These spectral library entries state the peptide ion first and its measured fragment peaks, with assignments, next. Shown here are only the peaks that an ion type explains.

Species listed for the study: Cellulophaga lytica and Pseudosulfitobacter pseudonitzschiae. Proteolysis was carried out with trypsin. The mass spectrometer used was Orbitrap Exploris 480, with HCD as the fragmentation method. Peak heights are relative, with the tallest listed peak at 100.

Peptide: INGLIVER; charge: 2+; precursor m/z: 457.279
- 172.0726	5 (int(NG))
- 175.1190	20 (y_1)
- 200.1396	7 (a_2)
- 211.1081	10 (b_2-NH3)
- 228.1344	15 (b_2)
- 267.1454	3 (b_3-H2O)
- 268.1323	2 (b_3-NH3)
- 284.1988	2 (int(GLI))
- 285.1573	21 (b_3)
- 286.1547	2 (y_2-H2O)
- 287.1355	4 (y_2-NH3)
- 304.1618	6 (y_2)
- 315.2050	2 (y_5 2+)
- 370.2455	3 (a_4)
- 381.2144	5 (b_4-NH3)
- 386.2039	2 (y_3-NH3)
- 391.7270	3 (y_7-H2O 2+)
- 398.2388	3 (b_4)
- 403.2301	37 (y_3)
- 448.2722	5 (p-H2O 2+)
- 516.3144	71 (y_4)
- 629.3976	13 (y_5)
- 686.4197	100 (y_6)
- 783.4360	20 (y_7-NH3)
- 800.4629	92 (y_7)
Conf.: 99%

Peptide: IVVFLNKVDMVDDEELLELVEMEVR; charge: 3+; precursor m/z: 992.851
- 104.0530	7 (Imm-M)
- 120.0812	8 (Imm-F)
- 175.1185	20 (y_1)
- 185.1651	34 (a_2)
- 213.1602	52 (b_2)
- 231.0610	8 (int(DD))
- 243.1355	12 (int(EL))
- 245.0759	8 (int(DE))
- 259.0925	10 (int(EE))
- 274.1878	33 (y_2)
- 312.2285	26 (b_3)
- 356.2206	11 (int(ELL))
- 360.1066	16 (int(DDE))
- 374.1190	11 (int(DEE))
- 403.2323	18 (y_3)
- 459.2938	15 (b_4)
- 534.2714	47 (y_4)
- 572.3820	12 (b_5)
- 645.3018	7 (y_5-H2O)
- 663.3138	82 (y_5)
- 744.8918	11 (b_13 2+)
- 745.3970	13 (b_13 2+ 13C)
- 762.3822	94 (y_6)
- 809.4151	11 (b_14 2+)
- 809.9181	16 (b_14 2+ 13C)
- 865.4255	9 (b_15-NH3 2+)
- 873.9408	26 (b_15 2+)
- 874.4354	32 (b_15 2+ 13C)
- 875.4642	76 (y_7)
- 913.5929	21 (b_8)
- 1004.5087	100 (y_8)
- 1117.5961	57 (y_9)
- 1159.6516	16 (b_10)
- 1230.6704	20 (y_10)
- 1258.7168	24 (b_11)
- 1359.7297	8 (y_11)
- 1373.7537	11 (b_12)
- 1488.7766	9 (b_13)
- 1489.7800	10 (b_13 13C)
Conf.: 99%

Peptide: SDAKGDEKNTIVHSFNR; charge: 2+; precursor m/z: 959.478
- 175.1192	10 (y_1)
- 200.1391	13 (int(AK))
- 203.0667	4 (b_2)
- 274.1027	4 (b_3)
- 289.1594	6 (y_2)
- 372.1906	5 (int(EKN))
- 384.1884	3 (b_4-H2O)
- 402.1989	5 (b_4)
- 436.2309	7 (y_3)
- 441.2075	3 (b_5-H2O)
- 459.2177	7 (b_5)
- 523.2621	30 (y_4)
- 574.2460	26 (b_6)
- 643.2996	3 (y_5-NH3)
- 660.3217	47 (y_5)
- 672.8576	5 (y_11 2+)
- 703.2888	12 (b_7)
- 758.8793	16 (y_13 2+)
- 759.3868	52 (y_6)
- 814.4086	4 (y_14-NH3 2+)
- 822.9283	16 (y_14 2+)
- 823.4269	18 (y_14 2+ 13C)
- 831.3857	14 (b_8)
- 849.4401	5 (y_15-H2O 2+)
- 849.9382	10 (y_15-NH3 2+)
- 858.4474	78 (y_15 2+)
- 858.9467	100 (y_15 2+ 13C)
- 872.4727	12 (y_7)
- 927.4202	4 (b_9-H2O)
- 945.4246	5 (b_9)
- 950.4720	30 (p-H2O 2+)
- 950.9675	78 (p-NH3 2+)
- 973.5225	17 (y_8)
- 1028.4647	3 (b_10-H2O)
- 1046.4832	4 (b_10)
- 1070.5364	3 (y_9-NH3)
- 1087.5647	30 (y_9)
- 1141.5533	3 (b_11-H2O)
- 1142.5455	4 (b_11-NH3)
- 1159.5632	13 (b_11)
- 1215.6593	18 (y_10)
- 1258.6278	15 (b_12)
- 1344.7012	21 (y_11)
- 1395.6893	10 (b_13)
- 1459.7439	8 (y_12)
- 1516.7487	25 (y_13)
Conf.: 99%